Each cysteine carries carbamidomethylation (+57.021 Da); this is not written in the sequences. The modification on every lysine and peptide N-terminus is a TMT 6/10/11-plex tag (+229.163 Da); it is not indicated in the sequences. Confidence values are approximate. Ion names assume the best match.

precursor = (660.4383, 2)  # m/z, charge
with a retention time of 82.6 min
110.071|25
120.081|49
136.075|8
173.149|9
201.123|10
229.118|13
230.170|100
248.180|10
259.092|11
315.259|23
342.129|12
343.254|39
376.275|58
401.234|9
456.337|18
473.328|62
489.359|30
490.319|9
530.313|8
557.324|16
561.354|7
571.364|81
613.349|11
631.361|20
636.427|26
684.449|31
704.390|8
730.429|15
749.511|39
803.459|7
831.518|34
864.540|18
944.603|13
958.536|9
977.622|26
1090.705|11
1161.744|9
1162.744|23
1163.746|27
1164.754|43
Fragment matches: 230.170: whole tag | 571.364: b3 | 376.275: y1 | 120.081: imm F | 343.254: b1 | 749.511: y4 | 831.518: b5 | 684.449: b4 | 489.359: y2 | 977.622: y6 | 636.427: y3 | 315.259: a1 | 864.540: y5 | 456.337: b2 | 944.603: b6 | 229.118: int LD | 201.123: int LD-CO
Ranked matches: {"LLDLFLK": "99%"}
Elemental formula: C59[13C]8H112N10[15N]2O14
Calculated monoisotopic mass: 1318.8630 Da
Error: -0.7 ppm
From protein: Protein amnionless (Amn, Q99JB7)
Stretches of unproven order: none
Further peaks fit a co-eluting peptide: AAGTTVVEVEEIVDIGSFAPEDIHIPK (5+, m/z 659.76): 473.328: y2 | 530.313: b4 | 631.361: b5 | 730.429: b6 | 958.536: b8

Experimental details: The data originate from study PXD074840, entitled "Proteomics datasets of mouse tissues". The sample material stems from Mus musculus. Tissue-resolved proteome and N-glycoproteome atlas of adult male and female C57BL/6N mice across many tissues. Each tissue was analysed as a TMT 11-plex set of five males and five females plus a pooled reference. The digestion used trypsin. Instrument and fragmentation method: Orbitrap Exploris 240, HCD.